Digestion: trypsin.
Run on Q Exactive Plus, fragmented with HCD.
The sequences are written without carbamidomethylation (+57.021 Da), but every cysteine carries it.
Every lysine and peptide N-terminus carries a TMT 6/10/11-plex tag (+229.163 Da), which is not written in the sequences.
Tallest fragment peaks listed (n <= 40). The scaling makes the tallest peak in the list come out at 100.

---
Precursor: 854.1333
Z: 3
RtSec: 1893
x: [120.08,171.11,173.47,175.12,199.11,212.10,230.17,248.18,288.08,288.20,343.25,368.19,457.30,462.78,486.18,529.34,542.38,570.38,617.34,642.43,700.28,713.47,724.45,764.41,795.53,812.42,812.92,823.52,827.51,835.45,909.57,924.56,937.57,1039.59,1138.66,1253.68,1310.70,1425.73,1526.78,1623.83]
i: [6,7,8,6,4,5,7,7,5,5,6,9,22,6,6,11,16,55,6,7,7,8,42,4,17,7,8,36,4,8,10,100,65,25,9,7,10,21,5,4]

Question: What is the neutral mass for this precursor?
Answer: 2559.378 Da, obtained as 3 × (m/z − 1.00728).

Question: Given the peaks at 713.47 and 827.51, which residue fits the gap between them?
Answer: Measured gap 114.04 versus residue mass 114.04: a match to asparagine (N).

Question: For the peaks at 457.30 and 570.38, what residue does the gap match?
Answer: Peak-to-peak difference 113.08; matches leucine or isoleucine (L/I), residue mass 113.08.

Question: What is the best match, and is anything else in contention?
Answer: INLPGVNPTN[+0.9840]GDVDPNAIQILR [99%]

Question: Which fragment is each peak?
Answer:
| m/z | ion |
|---|---|
| 171.11 | internal PT-CO |
| 175.12 | y1 |
| 199.11 | internal PT |
| 212.10 | internal NP |
| 230.17 | intact tag |
| 288.08 | internal N[+0.9840]GD |
| 288.20 | y2 |
| 343.25 | b1 |
| 368.19 | internal PGVN |
| 457.30 | b2 |
| 462.78 | y8++ |
| 486.18 | internal PTN[+0.9840]GD |
| 529.34 | y4 |
| 542.38 | a3 |
| 570.38 | b3 |
| 642.43 | y5 |
| 713.47 | y6 |
| 724.45 | b5 |
| 795.53 | a6 |
| 812.42 | y15++ |
| 812.92 | y15++ iso1 |
| 823.52 | b6 |
| 827.51 | y7 |
| 909.57 | a7 |
| 924.56 | y8 |
| 937.57 | b7 |
| 1039.59 | y9 |
| 1138.66 | y10 |
| 1253.68 | y11 |
| 1310.70 | y12 |
| 1425.73 | y13 |
| 1526.78 | y14 |
| 1623.83 | y15 |